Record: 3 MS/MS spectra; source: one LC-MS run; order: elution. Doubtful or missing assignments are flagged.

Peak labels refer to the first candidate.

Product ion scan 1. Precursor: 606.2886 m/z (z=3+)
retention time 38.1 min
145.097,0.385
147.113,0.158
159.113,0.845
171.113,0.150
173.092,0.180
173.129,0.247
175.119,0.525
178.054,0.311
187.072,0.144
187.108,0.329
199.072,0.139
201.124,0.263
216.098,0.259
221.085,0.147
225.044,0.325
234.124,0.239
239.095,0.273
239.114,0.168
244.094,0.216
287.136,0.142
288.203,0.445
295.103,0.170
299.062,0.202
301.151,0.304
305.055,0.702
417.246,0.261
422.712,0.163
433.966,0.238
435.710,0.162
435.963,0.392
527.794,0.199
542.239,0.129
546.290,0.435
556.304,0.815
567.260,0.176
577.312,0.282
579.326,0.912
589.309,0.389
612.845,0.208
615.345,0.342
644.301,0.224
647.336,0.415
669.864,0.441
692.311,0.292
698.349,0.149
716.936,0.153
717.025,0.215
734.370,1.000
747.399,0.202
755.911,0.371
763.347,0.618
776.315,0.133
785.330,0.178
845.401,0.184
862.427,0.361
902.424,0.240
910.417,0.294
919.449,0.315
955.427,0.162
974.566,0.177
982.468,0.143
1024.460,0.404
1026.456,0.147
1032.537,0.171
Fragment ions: 175.119 y1 | 216.098 a2 | 244.094 b2 | 288.203 y2 | 417.246 y3 | 422.712 y7-H2O 2+ | 542.239 internal VH(+57.02)TM(+15.99) | 546.290 y4 | 647.336 y5 | 734.370 y6 | 785.330 b6 | 845.401 y7-NH3 | 862.427 y7 | 902.424 y8-NH3 | 919.449 y8 | 955.427 b8 | 1032.537 y9
Proposed sequence: NEVH(+57.02)TM(+15.99)LGQSTEEIR
Chance of being right: 65%
Measured neutral mass: 1815.844 Da

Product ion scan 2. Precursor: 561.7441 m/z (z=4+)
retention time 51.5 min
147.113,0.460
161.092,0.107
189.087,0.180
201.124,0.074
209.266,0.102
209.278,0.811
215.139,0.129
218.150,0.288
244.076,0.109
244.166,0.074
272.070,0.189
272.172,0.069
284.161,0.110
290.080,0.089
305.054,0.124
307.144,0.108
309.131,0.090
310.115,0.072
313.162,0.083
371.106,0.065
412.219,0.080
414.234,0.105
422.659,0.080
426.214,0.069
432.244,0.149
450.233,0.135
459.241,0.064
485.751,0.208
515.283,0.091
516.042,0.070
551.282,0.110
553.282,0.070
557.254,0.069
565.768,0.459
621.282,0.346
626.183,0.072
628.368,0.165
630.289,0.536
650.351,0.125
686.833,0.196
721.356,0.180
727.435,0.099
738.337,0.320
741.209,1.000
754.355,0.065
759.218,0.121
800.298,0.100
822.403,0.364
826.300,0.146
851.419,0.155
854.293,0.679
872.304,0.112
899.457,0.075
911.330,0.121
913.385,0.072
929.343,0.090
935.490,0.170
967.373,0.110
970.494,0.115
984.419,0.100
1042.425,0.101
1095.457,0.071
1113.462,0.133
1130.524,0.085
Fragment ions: 147.113 y1 | 201.124 y2-NH3 | 218.150 y2 | 272.070 b2-H2O | 290.080 b2 | 310.115 internal HGD | 371.106 b6-H2O 2+ | 450.233 y8 2+ | 485.751 y9 2+ | 557.254 y10-NH3 2+ | 565.768 y10 2+ | 621.282 y11-H2O 2+ | 626.183 b5-H2O | 630.289 y11 2+ | 686.833 y12 2+ | 741.209 b6-H2O | 759.218 b6 | 854.293 b7-H2O | 872.304 b7 | 899.457 y8 | 967.373 b8-H2O | 970.494 y9 | 1130.524 y10
Proposed sequence: EC(+57.02)C(+57.02)HGDLLEC(+57.02)ADD(-18.01)RAELAK
Chance of being right: 35%
Alternatives: EC(+57.02)C(+57.02)HGDLLEC(+57.02)AD(-18.01)DRAELAK, 35%; EC(+57.02)C(+57.02)HGDLLEC(+57.02)ADDRAE(-18.01)LAK, 15%
The doubt is over which residue is modified.
From protein: Albumin (Alb, P07724) | Position in protein: 268-286 | Measured neutral mass: 2242.947 Da

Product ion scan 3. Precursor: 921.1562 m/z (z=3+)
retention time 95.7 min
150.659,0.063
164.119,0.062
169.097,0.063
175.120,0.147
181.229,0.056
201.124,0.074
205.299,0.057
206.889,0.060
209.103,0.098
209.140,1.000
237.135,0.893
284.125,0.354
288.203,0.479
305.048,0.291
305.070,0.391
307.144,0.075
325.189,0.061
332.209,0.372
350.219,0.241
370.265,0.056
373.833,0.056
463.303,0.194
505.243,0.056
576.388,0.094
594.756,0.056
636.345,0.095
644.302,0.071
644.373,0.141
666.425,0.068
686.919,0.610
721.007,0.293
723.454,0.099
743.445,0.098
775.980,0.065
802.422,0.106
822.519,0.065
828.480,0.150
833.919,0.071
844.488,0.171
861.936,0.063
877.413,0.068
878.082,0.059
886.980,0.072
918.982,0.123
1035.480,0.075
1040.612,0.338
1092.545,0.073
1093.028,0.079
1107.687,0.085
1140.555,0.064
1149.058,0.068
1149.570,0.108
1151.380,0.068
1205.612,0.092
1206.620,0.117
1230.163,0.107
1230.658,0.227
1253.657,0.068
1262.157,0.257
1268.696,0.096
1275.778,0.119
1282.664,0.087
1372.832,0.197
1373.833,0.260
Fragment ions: 175.120 y1 | 201.124 internal VT | 209.140 a2 | 237.135 b2 | 288.203 y2 | 332.209 b3-H2O | 350.219 b3 | 463.303 b4 | 576.388 b5 | 644.373 y5 | 743.445 y6 | 833.919 y15 2+ | 844.488 y7 | 886.980 y17-CH4SO 2+ | 918.982 y17 2+ | 1040.612 y9 | 1140.555 y21-NH3 2+ | 1205.612 y22 2+ | 1230.163 y23-CH4SO 2+ | 1230.658 b11 | 1262.157 y23 2+ | 1268.696 y12
Proposed sequence: HVIIIMTDGLHNM(+15.99)GGNPVTVIQDIR isolated at M+2
Chance of being right: 99%
Theoretical neutral mass: 2758.4258 Da | Bond coverage: 14 of 24 | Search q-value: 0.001 | Measured neutral mass: 2760.447 Da (M+2 peak)

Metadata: The biological source of the sample is Mus musculus. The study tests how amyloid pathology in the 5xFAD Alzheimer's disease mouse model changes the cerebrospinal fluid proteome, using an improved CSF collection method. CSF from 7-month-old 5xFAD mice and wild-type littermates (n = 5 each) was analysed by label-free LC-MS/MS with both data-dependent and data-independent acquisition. The enzyme used for digestion was trypsin. Acquisition: HCD on Q Exactive HF.